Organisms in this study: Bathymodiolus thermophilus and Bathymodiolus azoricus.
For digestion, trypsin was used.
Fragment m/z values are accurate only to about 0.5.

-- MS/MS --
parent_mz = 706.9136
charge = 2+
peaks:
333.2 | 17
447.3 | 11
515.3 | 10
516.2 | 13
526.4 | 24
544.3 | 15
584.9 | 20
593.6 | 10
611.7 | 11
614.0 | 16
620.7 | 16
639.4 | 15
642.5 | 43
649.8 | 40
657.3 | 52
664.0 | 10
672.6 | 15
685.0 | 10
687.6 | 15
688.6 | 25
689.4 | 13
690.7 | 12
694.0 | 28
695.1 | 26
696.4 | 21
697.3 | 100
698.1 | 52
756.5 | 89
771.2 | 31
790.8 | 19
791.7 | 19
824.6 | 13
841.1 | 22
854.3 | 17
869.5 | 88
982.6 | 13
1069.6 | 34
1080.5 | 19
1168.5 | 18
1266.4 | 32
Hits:
- MIVSLINPVLGEK	0.99
Modified residues: none
Molecular formula: C64H113N15O18S
Precursor error: +1.3 ppm
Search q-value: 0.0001
Neutral mass: 1411.813 Da
Identified fragments:
ion	m/z
y3	333.2
a5	516.2
b5-H2O or y10-H2O^2+	526.4
b5	544.3
y11^2+	584.9
b6-H2O	639.4
y6	642.5
b6	657.3
y7	756.5
b7	771.2
y8	869.5
y9	982.6
y10	1069.6
b10	1080.5
y11	1168.5
b12	1266.4